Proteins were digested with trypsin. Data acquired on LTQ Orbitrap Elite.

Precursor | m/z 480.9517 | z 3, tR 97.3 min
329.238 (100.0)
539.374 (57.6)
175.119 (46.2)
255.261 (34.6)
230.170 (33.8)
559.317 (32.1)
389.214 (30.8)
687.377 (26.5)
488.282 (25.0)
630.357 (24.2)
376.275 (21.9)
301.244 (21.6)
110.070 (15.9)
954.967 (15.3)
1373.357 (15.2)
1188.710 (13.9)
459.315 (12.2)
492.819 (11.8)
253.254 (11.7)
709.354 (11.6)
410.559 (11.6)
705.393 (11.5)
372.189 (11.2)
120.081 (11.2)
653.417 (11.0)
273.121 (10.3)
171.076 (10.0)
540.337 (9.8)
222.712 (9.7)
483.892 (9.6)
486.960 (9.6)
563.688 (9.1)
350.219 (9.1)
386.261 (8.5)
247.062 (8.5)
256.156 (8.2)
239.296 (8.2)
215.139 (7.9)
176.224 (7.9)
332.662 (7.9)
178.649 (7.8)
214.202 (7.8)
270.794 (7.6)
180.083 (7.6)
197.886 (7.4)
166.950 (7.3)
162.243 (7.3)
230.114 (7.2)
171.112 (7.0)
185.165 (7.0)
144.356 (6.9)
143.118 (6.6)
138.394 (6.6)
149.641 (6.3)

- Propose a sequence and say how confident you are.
  (tmt)-VPINTGAAVVDR
ID confidence: secure

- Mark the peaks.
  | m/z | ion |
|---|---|
| 329.238 | b1+ |
| 539.374 | b3+ |
| 175.119 | y1+ |
| 230.170 | cleaved tag |
| 559.317 | y5+ |
| 389.214 | y3+ |
| 687.377 | y7+ |
| 488.282 | y4+ |
| 630.357 | y6+ |
| 301.244 | a1+ |
| 372.189 | y3-NH3+ |
| 653.417 | b4+ |
| 273.121 | y2-NH3+ |
| 230.114 | int TGA |
| 171.112 | int AV |
| 143.118 | int AV-CO |